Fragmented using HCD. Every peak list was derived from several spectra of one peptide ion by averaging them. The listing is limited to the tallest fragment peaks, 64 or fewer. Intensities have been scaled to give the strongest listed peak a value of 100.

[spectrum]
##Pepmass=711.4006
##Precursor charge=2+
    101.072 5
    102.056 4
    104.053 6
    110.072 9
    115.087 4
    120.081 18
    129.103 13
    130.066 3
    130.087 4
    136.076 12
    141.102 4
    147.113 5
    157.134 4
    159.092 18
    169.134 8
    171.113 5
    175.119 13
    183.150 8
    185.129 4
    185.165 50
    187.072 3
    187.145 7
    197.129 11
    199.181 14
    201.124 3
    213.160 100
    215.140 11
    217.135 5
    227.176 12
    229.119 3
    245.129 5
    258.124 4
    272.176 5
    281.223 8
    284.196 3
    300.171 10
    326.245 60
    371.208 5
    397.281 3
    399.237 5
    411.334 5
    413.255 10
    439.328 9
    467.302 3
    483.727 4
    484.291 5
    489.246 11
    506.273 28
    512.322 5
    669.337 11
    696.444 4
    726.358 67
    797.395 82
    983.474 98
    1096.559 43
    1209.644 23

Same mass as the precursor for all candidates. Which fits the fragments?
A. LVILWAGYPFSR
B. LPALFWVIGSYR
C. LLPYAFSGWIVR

The answer is A. For the b and y ions, the match counts are 12 for A, 1 for B and 2 for C.

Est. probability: 0.99
Ions assigned: 175.119 (y1); 506.273 (y4); 669.337 (y5); 726.358 (y6); 797.395 (y7); 983.474 (y8); 1096.559 (y9); 1209.644 (y10); 213.160 (b2); 326.245 (b3); 439.328 (b4); 696.444 (b6); 489.246 (y4-17); 483.727 (y8-17(2+)); 185.165 (a2); 411.334 (a4); 199.181 (int IL-28); 217.135 (int PF-28); 227.176 (int IL); 245.129 (int PF); 258.124 (int WA); 272.176 (int LW-28); 300.171 (int LW); 371.208 (int LWA); 413.255 (int ILW); 484.291 (int ILWA); 512.322 (int VILW); 120.081 (Imm-F); 136.076 (Imm-Y); 159.092 (Imm-W)